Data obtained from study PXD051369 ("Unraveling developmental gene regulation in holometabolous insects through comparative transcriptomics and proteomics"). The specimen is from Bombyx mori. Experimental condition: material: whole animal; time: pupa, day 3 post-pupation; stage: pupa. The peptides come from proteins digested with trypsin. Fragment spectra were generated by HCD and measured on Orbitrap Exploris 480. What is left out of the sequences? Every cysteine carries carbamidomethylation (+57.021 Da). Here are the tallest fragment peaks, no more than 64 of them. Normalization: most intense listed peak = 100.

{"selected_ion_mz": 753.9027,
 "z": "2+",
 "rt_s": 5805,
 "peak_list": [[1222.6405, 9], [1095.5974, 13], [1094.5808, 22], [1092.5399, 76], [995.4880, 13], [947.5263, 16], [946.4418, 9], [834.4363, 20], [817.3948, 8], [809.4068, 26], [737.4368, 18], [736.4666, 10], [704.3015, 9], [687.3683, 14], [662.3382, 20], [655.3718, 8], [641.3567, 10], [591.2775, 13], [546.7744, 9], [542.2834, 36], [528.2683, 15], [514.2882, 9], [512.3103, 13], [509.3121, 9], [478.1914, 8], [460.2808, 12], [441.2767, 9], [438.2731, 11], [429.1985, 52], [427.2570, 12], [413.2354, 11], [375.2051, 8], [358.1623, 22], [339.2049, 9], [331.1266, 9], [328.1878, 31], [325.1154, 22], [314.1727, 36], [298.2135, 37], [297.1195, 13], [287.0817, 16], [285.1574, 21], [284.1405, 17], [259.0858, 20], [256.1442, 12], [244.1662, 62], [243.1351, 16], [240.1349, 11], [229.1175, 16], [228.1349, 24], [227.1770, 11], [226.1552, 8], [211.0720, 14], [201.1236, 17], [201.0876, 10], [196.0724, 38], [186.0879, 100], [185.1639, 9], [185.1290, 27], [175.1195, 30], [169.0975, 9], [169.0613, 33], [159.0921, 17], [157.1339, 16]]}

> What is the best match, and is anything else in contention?
GQVQFLFSENIPK
Assignment confidence: secure, 99%

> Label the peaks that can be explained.
244.1662  y2
687.3683  y6
834.4363  y7
947.5263  y8
1094.5808  y9
1222.6405  y10
186.0879  b2
285.1574  b3
226.1552  y2-H2O
169.0613  b2-NH3
331.1266  internal-SEN
375.2051  internal-VQF
478.1914  internal-FSEN

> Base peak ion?
The peak at m/z 186.0879 is assigned to b2, which represents the first 2 residues (GQ), charge 1+.

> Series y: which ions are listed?
y2, y6, y7, y8, y9 and y10.